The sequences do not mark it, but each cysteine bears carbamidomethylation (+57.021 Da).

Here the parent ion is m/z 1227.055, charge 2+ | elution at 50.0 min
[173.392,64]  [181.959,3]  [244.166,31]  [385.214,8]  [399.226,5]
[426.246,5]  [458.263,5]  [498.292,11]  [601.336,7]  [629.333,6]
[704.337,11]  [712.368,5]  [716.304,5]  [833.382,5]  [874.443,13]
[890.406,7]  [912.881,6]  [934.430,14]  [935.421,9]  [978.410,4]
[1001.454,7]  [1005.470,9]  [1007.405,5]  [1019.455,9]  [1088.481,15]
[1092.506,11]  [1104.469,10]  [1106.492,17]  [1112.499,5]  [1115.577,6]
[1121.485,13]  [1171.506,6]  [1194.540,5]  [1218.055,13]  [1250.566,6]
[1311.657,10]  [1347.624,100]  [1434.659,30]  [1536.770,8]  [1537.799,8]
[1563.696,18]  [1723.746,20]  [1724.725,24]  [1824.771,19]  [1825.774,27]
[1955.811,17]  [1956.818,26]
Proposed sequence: IVN[Deamidated]GIMTCESPGTSATECGSGVPK
Confidence: 0.90
PTMs: deamidation on N3 | Elemental formula: C99H165N27O39S3 | Matched intensity: 69% | Bond coverage: 14 of 23 | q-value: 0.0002 | Measured neutral mass: 2452.095 Da
Annotation:
y2 +PK 244.166
y7 704.337
y8 +E 833.382
y9 +T 934.430
y10 +A 1005.470
y11 +S 1092.506
y13 +GT 1250.566
y14 +P 1347.624
y15 +S 1434.659
y16 +E 1563.696
y17 +C 1723.746
y18 +T 1824.771
y18(2+) 912.881
y19 +M 1955.811
y19(2+) 978.410
b4 385.214
b5 +I 498.292
b6 +M 629.333
b8 +TC 890.406
b9 +E 1019.455
b10 +S 1106.492
b7-H2O 712.368
b9-H2O 1001.454
b10-H2O 1088.481
a6 601.336
precursor-H2O(2+) 1218.055
y18 13C 1825.774
y19 13C 1956.818

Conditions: Species sampled: Ferrimicrobium acidiphilum DSM 19497. Sample conditions: run type: fraction series; strain: DSM 19497; material: cells; fraction: basic reverse phase fraction 01. Protein digestion was performed with trypsin. The instrument was Orbitrap Fusion, and the fragmentation method was HCD.